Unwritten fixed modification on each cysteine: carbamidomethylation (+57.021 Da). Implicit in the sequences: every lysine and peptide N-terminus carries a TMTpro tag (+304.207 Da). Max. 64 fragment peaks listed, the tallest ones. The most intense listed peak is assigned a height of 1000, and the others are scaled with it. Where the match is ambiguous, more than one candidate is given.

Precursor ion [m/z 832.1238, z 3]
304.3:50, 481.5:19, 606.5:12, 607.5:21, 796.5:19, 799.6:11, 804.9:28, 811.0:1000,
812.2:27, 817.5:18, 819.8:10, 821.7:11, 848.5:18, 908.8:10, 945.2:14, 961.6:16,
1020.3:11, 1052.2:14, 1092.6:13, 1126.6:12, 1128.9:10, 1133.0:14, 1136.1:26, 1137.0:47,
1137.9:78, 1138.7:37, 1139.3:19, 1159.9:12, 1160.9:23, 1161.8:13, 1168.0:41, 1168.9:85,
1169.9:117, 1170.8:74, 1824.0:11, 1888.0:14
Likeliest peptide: STIGGQIMYLTGM(+15.99)VDKR (confidence 85%); or another sequence or form (confidence 15%)
Chemical formula: C96[13C]14H186N24[15N]4O32S2 | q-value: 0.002 | Taxon: Homo sapiens | Neutral mass: 2493.350 Da | Stretches of unproven order: S1-I3, G4-Q6, Y9-L10, T11-D15
Fragment ions:
y2²⁺ 304.3
b3 606.5
y2 607.5
b6 848.5
b7 961.6
b8 1092.6
y7 1126.6
b16²⁺ 1160.9
b15 1888.0

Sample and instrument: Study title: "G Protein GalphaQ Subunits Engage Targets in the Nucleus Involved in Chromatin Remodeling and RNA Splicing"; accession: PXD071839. The sample analysed here came from Homo sapiens. Recorded for this sample: strain: HEK293A; material: cells; extract: streptavidin pulldown of biotinylated proteins; multiplexed conditions: Galphaq(Q209L)-TurboID, Galphaq(wild type)-TurboID, TurboID-CaaX control. Proteins were cut into peptides with trypsin. How were the spectra acquired? On Orbitrap Fusion, using CID. The fragment scans are low resolution (about ±0.5 m/z).